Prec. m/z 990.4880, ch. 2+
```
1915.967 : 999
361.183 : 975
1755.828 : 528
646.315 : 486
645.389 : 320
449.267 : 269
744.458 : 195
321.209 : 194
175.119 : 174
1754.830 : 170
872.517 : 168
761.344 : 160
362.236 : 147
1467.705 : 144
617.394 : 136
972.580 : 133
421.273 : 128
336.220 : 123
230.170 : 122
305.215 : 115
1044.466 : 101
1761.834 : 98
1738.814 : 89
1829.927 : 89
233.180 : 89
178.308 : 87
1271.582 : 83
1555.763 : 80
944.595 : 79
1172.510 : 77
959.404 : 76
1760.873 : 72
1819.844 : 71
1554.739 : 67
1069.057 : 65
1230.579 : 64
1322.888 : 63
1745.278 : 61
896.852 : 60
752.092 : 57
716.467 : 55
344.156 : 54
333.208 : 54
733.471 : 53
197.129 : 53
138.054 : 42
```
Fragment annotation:
- y1, 175.119
- y3, 361.183
- y6, 646.315
- y7, 761.344
- b1, 362.236
- b2, 449.267
- b4, 645.389
- b5, 744.458
- b6, 872.517
- y3-NH3, 344.156
- y10-CH4SO, 1044.466
- y11-CH4SO, 1172.510
- y12-CH4SO, 1271.582
- y14-CH4SO, 1467.705
- y15-CH4SO, 1554.739
- a2, 421.273
- a4, 617.394
- a5, 716.467
- int PV, 197.129
- tag ion, 305.215
Sequence: [TMTpro]-GSPVVQM[Oxidation]AEDAVDGER
Estimated confidence: very strong
Elemental formula: C75[13C]7H135N21[15N]2O31S; Precursor mass error: +1.2 ppm; Share of listed intensity explained: 52%; Backbone bonds with an ion: 9 of 15; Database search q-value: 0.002; From protein: Complement C3 (C3, P01027); Residues whose order the peaks leave open: P3-V4, M7-E9, A11-D13, G14-E15

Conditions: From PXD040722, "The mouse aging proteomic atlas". This sample is of Mus musculus origin. The peptides come from proteins digested with trypsin. Instrument used: Orbitrap Fusion Lumos.